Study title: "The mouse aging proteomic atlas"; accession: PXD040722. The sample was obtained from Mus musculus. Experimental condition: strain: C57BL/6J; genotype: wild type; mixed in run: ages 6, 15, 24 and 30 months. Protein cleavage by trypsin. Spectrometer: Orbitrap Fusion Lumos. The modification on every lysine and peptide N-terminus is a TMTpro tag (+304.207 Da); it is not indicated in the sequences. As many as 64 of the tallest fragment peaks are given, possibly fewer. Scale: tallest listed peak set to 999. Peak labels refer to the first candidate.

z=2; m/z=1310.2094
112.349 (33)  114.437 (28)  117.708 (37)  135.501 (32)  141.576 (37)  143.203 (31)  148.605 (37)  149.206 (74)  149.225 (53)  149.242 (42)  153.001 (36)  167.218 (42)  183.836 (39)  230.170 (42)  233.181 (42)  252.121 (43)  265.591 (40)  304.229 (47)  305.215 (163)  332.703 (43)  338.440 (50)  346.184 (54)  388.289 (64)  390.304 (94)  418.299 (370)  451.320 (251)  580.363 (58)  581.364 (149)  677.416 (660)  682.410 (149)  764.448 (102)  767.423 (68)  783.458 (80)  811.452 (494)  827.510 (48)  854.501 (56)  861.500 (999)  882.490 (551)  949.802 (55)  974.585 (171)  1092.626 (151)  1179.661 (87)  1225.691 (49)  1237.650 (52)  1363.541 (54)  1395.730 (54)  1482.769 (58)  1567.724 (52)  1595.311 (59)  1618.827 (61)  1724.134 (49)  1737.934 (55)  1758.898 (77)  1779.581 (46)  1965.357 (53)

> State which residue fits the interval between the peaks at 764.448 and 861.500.
For a gap of 97.052, the match is proline (P), with residue mass 97.053.

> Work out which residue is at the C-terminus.
Lysine, K.

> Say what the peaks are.
- 305.215: intact tag
- 390.304: a1
- 418.299: b1
- 451.320: y1
- 580.363: y2
- 581.364: b2
- 677.416: y3
- 682.410: b3
- 764.448: y4
- 783.458: a4
- 811.452: b4
- 854.501: a5
- 861.500: y5
- 882.490: b5
- 974.585: y6
- 1092.626: b7
- 1179.661: b8
- 1395.730: b10
- 1482.769: b11
- 1737.934: y13
- 1758.898: b13

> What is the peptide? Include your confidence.
LYTEAPLSSESYLPSPEK
Assignment confidence: almost certain
Other contenders: none

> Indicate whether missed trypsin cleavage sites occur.
None present.

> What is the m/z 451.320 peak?
The ion y1 accounts for m/z 451.320: the last residue (K), charge 1+.

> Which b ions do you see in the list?
b1, b2, b3, b4, b5, b7, b8, b10, b11 and b13.

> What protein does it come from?
Inactive phospholipase C-like protein 1 (Plcl1, Q3USB7), residues 516 to 533.